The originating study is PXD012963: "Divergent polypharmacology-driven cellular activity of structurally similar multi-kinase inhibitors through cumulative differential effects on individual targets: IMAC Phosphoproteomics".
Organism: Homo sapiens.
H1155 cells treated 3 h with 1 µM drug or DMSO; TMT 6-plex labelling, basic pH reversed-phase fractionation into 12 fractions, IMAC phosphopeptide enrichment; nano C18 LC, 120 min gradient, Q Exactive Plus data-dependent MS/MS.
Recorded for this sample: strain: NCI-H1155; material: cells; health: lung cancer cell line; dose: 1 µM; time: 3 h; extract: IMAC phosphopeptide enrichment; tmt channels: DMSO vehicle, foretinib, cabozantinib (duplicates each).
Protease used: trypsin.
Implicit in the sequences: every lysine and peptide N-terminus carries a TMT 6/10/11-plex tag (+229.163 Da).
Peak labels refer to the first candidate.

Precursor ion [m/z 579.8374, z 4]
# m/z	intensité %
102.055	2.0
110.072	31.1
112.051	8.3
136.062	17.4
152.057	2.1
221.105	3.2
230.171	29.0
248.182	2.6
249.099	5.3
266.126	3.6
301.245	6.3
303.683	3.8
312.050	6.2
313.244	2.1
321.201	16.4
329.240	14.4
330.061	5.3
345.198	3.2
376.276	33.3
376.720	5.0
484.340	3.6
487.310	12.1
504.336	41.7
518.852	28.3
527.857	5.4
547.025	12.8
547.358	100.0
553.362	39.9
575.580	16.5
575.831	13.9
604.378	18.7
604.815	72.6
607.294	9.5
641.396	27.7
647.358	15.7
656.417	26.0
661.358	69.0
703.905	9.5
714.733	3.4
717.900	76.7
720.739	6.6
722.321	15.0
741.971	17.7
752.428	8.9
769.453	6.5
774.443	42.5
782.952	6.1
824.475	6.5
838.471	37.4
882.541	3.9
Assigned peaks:
* 102.06 = imm. E
* 110.07 = imm. H
* 230.17 = whole tag
* 266.13 = QH internal
* 321.20 = y3++
* 345.20 = b1
* 376.28 = y1
* 376.72 = y4-NH3++
* 487.31 = y2-NH3
* 504.34 = y2
* 575.58 = precursor-NH3++++
* 575.83 = precursor-NH3++++ M+1
* 604.82 = b6++
* 607.29 = b3
* 641.40 = y3
* 661.36 = b7++
* 717.90 = b8++
* 722.32 = b4
* 752.43 = y4-NH3
* 769.45 = y4
* 774.44 = b9++
* 838.47 = b10++
* 882.54 = y5
Candidates, best first:
1. DFDDEKILIQHQK (prob. 99%)
Modifications: only the fixed ones; Theoretical neutral mass: 2315.3094 Da; Mass error: +4.8 ppm; Order not fixed by the main ion series: F2-D3, E5-K6